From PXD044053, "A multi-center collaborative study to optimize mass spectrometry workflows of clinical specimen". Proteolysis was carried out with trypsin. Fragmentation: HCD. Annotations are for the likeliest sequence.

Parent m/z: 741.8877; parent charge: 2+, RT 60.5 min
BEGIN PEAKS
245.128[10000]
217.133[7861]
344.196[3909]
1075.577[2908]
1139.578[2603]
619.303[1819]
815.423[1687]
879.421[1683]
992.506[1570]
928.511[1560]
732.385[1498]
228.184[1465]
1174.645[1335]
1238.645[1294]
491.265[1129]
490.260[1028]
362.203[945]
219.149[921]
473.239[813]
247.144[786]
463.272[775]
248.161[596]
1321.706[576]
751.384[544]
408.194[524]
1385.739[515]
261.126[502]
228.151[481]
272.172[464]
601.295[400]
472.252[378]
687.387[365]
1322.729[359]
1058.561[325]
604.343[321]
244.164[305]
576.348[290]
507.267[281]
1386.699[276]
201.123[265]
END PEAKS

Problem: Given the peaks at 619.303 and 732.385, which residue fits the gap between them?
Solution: A difference of 113.082 is observed; it matches leucine or isoleucine (L/I), residue mass 113.084.

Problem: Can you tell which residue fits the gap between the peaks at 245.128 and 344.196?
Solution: It works out to 99.068, which fits valine (V) (residue mass 99.068).

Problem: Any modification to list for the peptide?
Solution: Yes (oxidation on M6).

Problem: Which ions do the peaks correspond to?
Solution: 248.16 y2 +TK | 362.20 y3 +N | 490.26 y4 +Q | 619.30 y5 +E | 732.39 y6 +I | 879.42 y7 +M[+15.9949] | 992.51 y8 +L | 1139.58 y9 +F | 1238.65 y10 +V | 245.13 b2 +PF | 344.20 b3 +V | 491.27 b4 +F | 604.34 b5 +L | 751.38 b6 +M[+15.9949] | 472.25 y4-H2O | 473.24 y4-NH3 | 601.30 y5-H2O | 815.42 y7-CH4SO | 928.51 y8-CH4SO | 1075.58 y9-CH4SO | 1174.65 y10-CH4SO | 1321.71 y11-CH4SO | 687.39 b6-CH4SO | 217.13 a2 | 463.27 a4 | 219.15 internal-FV-CO | 247.14 internal-FV | 261.13 internal-LM[+15.9949] | 408.19 internal-FLM[+15.9949] | 507.27 internal-VFLM[+15.9949]

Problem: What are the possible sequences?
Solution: PFVFLM[+15.9949]IEQNTK, probability 0.99

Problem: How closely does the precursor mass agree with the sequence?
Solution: The error is +1.4 ppm relative to the theoretical m/z of 741.8867.

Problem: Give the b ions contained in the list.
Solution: b2, b3, b4, b5 and b6.

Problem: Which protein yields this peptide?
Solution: Alpha-1-antitrypsin (SERPINA1, P01009), residues 393 to 404.

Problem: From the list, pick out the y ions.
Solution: y2, y3, y4, y5, y6, y7, y8, y9 and y10.